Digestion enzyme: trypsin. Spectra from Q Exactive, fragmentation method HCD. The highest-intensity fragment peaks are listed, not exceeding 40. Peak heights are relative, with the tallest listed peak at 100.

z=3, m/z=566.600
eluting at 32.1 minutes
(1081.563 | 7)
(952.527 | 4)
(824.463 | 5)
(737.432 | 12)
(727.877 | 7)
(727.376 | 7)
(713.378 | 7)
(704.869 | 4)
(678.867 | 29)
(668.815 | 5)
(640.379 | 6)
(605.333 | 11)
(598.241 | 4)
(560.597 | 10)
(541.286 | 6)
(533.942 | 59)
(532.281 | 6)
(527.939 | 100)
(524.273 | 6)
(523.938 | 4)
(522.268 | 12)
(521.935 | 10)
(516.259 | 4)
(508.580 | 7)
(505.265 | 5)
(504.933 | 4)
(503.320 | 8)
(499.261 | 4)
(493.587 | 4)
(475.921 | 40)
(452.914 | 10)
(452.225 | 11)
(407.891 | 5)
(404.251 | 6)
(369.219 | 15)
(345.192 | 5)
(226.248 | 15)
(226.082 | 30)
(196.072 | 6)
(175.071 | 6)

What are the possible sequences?
SSS[+79.9663]FKEQSPHVASVK, 0.90

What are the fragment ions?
{"175.071": "b2", "369.219": "y7++", "404.251": "y4", "452.914": "y12+++", "503.320": "y5", "508.580": "y13+++", "532.281": "y10-H2O++", "533.942": "prec-H3PO4+++", "541.286": "y10++", "560.597": "prec-H2O+++", "598.241": "b10++", "605.333": "y11++", "640.379": "y6", "678.867": "y12++", "713.378": "y13-H3PO4++", "737.432": "y7", "824.463": "y8", "952.527": "y9", "1081.563": "y10"}